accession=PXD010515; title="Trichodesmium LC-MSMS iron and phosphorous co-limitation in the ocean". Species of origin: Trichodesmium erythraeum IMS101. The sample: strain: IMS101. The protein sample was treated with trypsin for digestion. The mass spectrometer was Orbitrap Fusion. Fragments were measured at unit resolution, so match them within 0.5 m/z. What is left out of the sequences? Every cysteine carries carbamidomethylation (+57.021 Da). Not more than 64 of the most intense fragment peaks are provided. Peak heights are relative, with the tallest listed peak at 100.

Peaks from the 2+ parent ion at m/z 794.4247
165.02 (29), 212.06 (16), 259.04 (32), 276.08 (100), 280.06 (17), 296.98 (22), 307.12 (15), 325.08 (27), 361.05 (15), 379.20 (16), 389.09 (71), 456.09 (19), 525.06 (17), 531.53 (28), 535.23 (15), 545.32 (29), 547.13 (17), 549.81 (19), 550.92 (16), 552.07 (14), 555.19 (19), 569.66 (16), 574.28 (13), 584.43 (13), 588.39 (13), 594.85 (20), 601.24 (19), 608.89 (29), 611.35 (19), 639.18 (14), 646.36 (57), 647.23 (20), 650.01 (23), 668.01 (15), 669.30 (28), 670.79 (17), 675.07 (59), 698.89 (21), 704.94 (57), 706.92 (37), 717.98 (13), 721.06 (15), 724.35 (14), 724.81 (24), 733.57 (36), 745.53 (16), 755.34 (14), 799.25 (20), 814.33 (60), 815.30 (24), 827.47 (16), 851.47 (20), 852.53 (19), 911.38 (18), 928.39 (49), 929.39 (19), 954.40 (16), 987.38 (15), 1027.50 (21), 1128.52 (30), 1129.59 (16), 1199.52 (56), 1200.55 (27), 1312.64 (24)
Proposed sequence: M(+15.99)QIATVNPATGEVLK (confidence 99%)
Precursor mass error: +0.7 ppm; Backbone bonds with an ion: 9 of 14; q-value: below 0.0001; Protein: Aldehyde dehydrogenase (Tery_1926, Q113Z3); Location: 1-15; Taxon: Trichodesmium erythraeum; Measured neutral mass: 1586.835 Da
Peaks accounted for:
545.32: y5
646.36: y6
814.33: y8
928.39: y9
1027.50: y10
1128.52: y11
1199.52: y12
1312.64: y13
721.06: y14^2
276.08: b2
389.09: b3
911.38: y9-NH3
259.04: b2-NH3
361.05: a3
647.23: y6 13C
815.30: y8 13C
929.39: y9 13C
1129.59: y11 13C
1200.55: y12 13C